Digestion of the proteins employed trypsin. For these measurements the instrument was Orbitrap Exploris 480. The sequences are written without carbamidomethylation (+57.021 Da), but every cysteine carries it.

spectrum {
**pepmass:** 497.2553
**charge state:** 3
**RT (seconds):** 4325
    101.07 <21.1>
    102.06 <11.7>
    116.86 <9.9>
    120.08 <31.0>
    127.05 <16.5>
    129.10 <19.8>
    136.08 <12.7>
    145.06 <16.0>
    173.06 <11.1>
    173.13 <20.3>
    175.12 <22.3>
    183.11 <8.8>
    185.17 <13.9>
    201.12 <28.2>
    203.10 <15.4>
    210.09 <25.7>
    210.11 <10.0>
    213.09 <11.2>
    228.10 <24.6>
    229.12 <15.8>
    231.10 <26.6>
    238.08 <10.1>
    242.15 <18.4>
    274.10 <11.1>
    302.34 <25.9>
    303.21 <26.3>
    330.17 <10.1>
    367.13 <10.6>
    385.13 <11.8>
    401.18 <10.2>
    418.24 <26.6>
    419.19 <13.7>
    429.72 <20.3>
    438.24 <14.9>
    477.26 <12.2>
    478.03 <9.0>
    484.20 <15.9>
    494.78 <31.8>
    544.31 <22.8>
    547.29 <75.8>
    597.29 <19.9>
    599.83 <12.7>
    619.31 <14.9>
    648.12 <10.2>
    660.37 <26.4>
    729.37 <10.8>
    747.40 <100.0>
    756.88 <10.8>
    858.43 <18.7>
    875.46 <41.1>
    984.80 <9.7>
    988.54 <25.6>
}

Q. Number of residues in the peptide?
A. Residues: 13.

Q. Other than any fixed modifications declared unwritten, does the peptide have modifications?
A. The answer is no.

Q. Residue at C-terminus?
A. Lysine [K].

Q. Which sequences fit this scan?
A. DGTEVLQSIEDRK, probability 99%

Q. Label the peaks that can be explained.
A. y2 303.21, y3 418.24, y4 547.29, y5 660.37, y6 747.40, y7 875.46, y7^2 438.24, y8 988.54, y8^2 494.78, y9^2 544.31, b2 173.06, b3 274.10, y1-H2O 129.10, y7-NH3 858.43, y7-NH3^2 429.72, y10-H2O^2 599.83, b4-H2O 385.13, b5-H2O 484.20, b6-H2O 597.29, a2 145.06, internal SI-CO 173.13, internal SI-H2O 183.11, internal SI 201.12, internal TE-CO 203.10, internal TE-H2O 213.09, internal EV 229.12, internal TE 231.10, internal LQ 242.15, internal TEV 330.17, internal EDR 401.18, imm Q 101.07, imm E 102.06

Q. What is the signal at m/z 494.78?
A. m/z 494.78 is identified as y8^2, representing the last 8 residues (LQSIEDRK), charge 2+.